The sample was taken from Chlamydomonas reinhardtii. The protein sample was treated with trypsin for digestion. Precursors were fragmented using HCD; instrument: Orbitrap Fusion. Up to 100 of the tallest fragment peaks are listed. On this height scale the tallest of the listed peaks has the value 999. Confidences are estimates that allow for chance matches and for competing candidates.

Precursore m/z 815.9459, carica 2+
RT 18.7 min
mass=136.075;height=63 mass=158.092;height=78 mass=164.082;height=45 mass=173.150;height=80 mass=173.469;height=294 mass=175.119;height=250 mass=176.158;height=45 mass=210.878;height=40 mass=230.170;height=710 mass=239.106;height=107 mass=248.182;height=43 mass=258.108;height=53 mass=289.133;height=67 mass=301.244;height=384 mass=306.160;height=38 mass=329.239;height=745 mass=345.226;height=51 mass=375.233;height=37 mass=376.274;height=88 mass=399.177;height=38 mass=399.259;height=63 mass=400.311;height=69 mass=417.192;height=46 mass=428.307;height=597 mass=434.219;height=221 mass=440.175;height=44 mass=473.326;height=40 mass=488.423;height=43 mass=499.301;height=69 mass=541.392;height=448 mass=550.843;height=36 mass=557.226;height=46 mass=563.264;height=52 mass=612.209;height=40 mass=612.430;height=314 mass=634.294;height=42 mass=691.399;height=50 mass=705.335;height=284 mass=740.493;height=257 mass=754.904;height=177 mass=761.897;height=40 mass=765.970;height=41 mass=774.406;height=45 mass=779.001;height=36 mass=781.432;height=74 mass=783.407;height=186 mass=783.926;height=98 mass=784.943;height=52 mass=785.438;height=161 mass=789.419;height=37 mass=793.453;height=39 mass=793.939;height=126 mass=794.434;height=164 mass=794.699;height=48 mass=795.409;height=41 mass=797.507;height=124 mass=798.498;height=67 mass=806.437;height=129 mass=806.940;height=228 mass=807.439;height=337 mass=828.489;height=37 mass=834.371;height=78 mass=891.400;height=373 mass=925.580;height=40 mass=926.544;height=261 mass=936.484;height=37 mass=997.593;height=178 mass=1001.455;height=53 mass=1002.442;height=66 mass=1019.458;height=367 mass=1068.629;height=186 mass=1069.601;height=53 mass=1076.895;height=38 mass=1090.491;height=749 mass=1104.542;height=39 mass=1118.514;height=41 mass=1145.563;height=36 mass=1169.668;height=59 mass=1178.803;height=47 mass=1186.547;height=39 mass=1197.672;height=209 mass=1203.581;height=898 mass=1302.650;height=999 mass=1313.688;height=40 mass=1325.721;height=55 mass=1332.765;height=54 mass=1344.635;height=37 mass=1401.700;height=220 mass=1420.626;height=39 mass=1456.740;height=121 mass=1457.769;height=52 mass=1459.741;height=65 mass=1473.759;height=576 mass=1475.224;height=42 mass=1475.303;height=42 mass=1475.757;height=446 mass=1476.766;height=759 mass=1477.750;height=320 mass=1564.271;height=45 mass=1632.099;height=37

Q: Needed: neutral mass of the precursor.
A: Subtract 1.00728 from the m/z and multiply the result by 2: 1629.877 Da.

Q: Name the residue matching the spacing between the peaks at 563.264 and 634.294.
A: The step is 71.030; alanine (A) has residue mass 71.037 and matches it.

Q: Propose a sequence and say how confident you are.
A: (tmt)-VVLAQGEAAEQMR
How sure: high

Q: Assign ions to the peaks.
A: y1-NH3 158.09, y1 175.12, intact tag 230.17, internal EQ 258.11, y2-NH3 289.13, a1 301.24, y2 306.16, b1 329.24, a2 400.31, y3-NH3 417.19, b2 428.31, y3 434.22, b3 541.39, y4 563.26, b4 612.43, y5 634.29, y6 705.34, b5 740.49, b6 797.51, precursor-H2O^2+ 806.94, precursor-NH3^2+ 807.44, y7 834.37, y8 891.40, b7 926.54, b8 997.59, y9-H2O 1001.46, y9-NH3 1002.44, y9 1019.46, b9 1068.63, y10 1090.49, a10 1169.67, y11-NH3 1186.55, b10 1197.67, y11 1203.58, y12 1302.65, b11 1325.72

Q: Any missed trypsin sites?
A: Missed cleavages: none.